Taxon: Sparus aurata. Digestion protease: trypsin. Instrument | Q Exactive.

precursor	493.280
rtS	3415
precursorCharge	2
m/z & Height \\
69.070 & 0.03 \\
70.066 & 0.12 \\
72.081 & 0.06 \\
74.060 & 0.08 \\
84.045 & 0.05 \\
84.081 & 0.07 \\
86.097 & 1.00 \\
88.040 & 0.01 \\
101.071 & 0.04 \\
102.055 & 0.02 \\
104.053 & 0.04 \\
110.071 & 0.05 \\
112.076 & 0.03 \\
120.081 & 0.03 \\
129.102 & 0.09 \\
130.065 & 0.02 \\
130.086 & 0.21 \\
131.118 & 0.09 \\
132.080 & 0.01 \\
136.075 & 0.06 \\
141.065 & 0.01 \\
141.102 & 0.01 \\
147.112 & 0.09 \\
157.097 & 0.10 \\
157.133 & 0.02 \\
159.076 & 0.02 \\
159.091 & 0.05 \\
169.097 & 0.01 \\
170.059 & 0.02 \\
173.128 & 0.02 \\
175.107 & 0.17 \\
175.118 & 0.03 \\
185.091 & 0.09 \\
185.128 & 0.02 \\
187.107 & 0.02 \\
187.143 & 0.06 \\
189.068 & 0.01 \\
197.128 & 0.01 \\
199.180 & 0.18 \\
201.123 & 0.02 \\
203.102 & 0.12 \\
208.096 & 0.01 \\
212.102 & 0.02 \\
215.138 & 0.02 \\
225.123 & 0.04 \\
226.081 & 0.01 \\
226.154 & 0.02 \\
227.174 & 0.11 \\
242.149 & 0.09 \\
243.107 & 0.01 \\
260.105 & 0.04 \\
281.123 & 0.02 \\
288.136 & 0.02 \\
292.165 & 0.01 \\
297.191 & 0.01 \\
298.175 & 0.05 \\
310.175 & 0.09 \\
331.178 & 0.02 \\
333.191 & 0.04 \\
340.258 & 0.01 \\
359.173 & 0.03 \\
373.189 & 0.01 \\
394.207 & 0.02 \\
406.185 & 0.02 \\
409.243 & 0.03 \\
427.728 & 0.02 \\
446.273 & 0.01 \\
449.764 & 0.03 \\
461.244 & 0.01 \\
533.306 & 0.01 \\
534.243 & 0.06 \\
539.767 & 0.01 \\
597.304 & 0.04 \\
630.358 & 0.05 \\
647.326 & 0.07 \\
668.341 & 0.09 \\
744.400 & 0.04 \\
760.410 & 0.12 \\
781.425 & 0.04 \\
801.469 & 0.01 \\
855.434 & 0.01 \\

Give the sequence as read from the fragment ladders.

The precursor ion at m/z 493.280 carries charge 2+, so its neutral mass is 984.545 Da.

From a start of water plus a proton (19.018), the y ions read from the C-terminal end:
y1 147.112: +128.094 = K
y2 333.191: +186.079 = W
y3 446.273: +113.082 = L/I
y4 533.306: +87.033 = S
y5 630.358: +97.052 = P
y6 744.400: +114.042 = N
MH+ exceeds the last y ion by 241.15, corresponding to a mass that would fit L/I + Q

Together the steps give [gap 241.15]NPSLWK, with each open stretch written as its mass. I and L are not distinguished.

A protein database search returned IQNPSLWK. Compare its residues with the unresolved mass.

IQ weighs 241.143, for the gap of 241.15.
The whole peptide comes to 984.539 Da, against 984.545 measured.

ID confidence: 90%
Peak assignments:
y1: 147.112
y2: 333.191
y3: 446.273
y4: 533.306
y5: 630.358
y6: 744.400
b2: 242.149
y1-H2O: 129.102
y1-NH3: 130.086
y7-NH3: 855.434
y7-H2O++: 427.728
b2-NH3: 225.123
int. PSL: 298.175
imm(P): 70.066
imm(Q-NH3): 84.045
imm(K-NH3): 84.081
imm(L/I): 86.097
imm(Q): 101.071
imm(W): 159.091